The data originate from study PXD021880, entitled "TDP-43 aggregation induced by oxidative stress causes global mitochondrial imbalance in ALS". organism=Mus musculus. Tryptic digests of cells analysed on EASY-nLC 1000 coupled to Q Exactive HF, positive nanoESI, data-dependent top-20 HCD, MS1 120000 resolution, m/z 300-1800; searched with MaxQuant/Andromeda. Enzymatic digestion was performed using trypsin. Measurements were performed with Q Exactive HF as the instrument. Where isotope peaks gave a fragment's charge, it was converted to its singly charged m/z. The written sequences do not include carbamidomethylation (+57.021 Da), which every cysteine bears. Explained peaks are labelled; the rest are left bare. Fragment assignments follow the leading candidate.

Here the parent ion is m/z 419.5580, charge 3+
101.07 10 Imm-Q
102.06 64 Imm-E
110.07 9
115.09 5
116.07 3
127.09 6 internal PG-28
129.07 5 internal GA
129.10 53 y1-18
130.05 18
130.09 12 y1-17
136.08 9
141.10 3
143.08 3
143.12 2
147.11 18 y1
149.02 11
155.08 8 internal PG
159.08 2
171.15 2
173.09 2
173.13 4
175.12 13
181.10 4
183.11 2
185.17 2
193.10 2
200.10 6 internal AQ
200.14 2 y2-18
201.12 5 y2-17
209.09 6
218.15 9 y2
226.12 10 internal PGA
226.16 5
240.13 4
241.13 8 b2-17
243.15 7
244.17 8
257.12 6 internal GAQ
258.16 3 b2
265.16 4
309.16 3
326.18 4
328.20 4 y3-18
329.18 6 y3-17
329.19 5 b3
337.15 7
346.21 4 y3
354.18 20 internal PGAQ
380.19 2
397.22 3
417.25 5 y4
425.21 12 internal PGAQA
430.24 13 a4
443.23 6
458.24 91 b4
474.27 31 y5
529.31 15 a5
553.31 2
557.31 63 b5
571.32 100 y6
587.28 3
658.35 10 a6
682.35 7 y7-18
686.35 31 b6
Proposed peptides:
* TRAEVEPGAQAK 99%
PTMs: none
Chemical formula: C52H89N17O19
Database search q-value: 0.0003
Protein: G-protein coupled receptor-associated sorting protein 1 (Gprasp1, Q5U4C1)
Residues: 2-13
Taxon: Mus musculus
Stretches of unproven order: T1-R2